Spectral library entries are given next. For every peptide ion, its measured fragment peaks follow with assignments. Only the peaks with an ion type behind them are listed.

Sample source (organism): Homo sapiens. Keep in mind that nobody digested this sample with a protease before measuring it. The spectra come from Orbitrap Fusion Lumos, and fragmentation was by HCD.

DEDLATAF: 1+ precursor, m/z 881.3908
- 698.302/6 = b7-H2O
- 645.271/3 = b6
- 627.263/11 = b6-H2O
- 619.310/1 = y6-H2O
- 544.225/10 = b5
- 526.212/3 = b5-H2O
- 516.230/6 = a5
- 473.188/16 = b4
- 455.177/2 = b4-H2O
- 445.193/9 = a4
- 429.199/2 = internal EDLA
- 409.208/2 = y4
- 401.203/4 = internal DLAT
- 391.197/7 = y4-H2O
- 360.104/100 = b3
- 358.159/5 = internal EDL
- 357.213/1 = internal LATA
- 340.150/6 = internal EDL-H2O
- 338.171/3 = y3
- 300.155/7 = internal DLA
- 286.176/3 = internal LAT
- 268.166/4 = internal LAT-H2O
- 245.077/32 = b2
- 244.129/2 = internal ATA
- 237.123/7 = y2
- 229.118/10 = internal DL
- 226.119/9 = internal ATA-H2O
- 217.082/9 = a2
- 201.123/8 = internal DL-CO
- 185.128/3 = internal LA
- 173.092/13 = internal AT
- 166.086/4 = y1
- 157.133/2 = internal LA-CO
- 155.082/5 = internal AT-H2O
- 145.097/4 = internal AT-CO
- 120.081/3 = imm. F
P(correct): 0.99

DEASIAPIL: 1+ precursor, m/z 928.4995
- 498.220/39 = b5-H2O
- 413.275/19 = y4
- 403.146/23 = b4
- 385.135/100 = b4-H2O
- 342.238/55 = y3
- 316.115/40 = b3
- 282.182/15 = internal IAP
- 245.186/12 = y2
- 245.076/38 = b2
- 211.144/54 = internal PI
- 183.149/41 = internal PI-CO
- 169.097/18 = internal AP
P(correct): 0.99

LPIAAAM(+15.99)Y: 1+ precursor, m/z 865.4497
- 801.455/21 = precursor-CH4SO
- 620.382/18 = b7-CH4SO
- 571.289/22 = internal PIAAAM(+15.99)
- 537.340/51 = b6
- 509.345/38 = a6
- 466.303/66 = b5
- 438.306/33 = a5
- 424.255/77 = internal PIAAA
- 400.155/30 = y3
- 395.265/72 = b4
- 367.271/45 = a4
- 361.155/25 = internal AAAM(+15.99)
- 353.219/100 = internal PIAA
- 336.155/20 = y3-CH4SO
- 329.117/56 = y2
- 327.203/19 = internal IAAA
- 324.229/33 = b3
- 282.182/82 = internal PIA
- 214.119/24 = internal AAA
- 211.144/75 = b2
- 183.149/47 = a2
- 136.076/45 = imm. Y
P(correct): 0.99

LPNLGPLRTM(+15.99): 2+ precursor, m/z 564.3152
- 1014.542/9 = y9
- 950.539/3 = y9-CH4SO
- 917.488/48 = y8
- 899.475/3 = y8-H2O
- 853.490/16 = y8-CH4SO
- 803.445/40 = y7
- 739.448/7 = y7-CH4SO
- 690.361/100 = y6
- 672.347/3 = y6-H2O
- 633.339/46 = y5
- 626.362/21 = y6-CH4SO
- 569.342/7 = y5-CH4SO
- 555.805/9 = precursor-NH3^2
- 532.318/6 = precursor-CH4SO^2
- 507.774/80 = y9^2
- 499.259/8 = y9-NH3^2
- 498.770/6 = y9-H2O^2
- 495.294/4 = b5
- 475.775/10 = y9-CH4SO^2
- 467.298/3 = a5
- 438.271/11 = b4
- 423.203/3 = y3
- 410.276/15 = a4
- 382.210/6 = internal PNLG
- 325.187/36 = b3
- 308.161/3 = b3-NH3
- 307.178/3 = b3-H2O
- 297.192/3 = a3
- 267.100/4 = y2
- 211.144/16 = b2
- 183.149/15 = a2
- 166.053/3 = y1
P(correct): 0.99